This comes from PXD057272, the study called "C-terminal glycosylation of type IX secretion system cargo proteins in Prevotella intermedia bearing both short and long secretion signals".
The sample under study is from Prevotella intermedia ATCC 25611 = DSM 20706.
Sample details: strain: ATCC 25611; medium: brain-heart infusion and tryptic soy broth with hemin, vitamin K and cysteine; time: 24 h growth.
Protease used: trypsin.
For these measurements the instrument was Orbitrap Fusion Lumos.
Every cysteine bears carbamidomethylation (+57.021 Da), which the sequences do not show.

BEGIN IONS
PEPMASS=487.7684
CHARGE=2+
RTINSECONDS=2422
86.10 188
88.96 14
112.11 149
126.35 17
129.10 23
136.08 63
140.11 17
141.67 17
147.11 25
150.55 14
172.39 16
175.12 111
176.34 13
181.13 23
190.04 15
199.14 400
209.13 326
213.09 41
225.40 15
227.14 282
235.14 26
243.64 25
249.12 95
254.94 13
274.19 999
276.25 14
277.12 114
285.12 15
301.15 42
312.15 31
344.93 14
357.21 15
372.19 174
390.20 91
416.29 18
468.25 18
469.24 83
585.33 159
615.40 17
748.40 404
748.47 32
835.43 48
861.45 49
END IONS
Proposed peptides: {"[+26.0157]-ISYVPDVR": "very likely"}
Share of listed intensity explained: 85% | Bond coverage: 6 of 7 | Species: Prevotella intermedia | Residues whose order the peaks leave open: P5-D6
Peak labels: y2 (274.19), y6 (748.40), a2 (199.14), b2-18 (209.13), b2 (227.14), imm. L/I (86.10), b3-18 (372.19), y5 (585.33), a1 (112.11), y1 (175.12), b3 (390.20), y4-17 (469.24), imm. Y (136.08), y7 (835.43), int(PD) (213.09), int(VPD) (312.15), y4(2+) (243.64), y4-18 (468.25), b1 (140.11)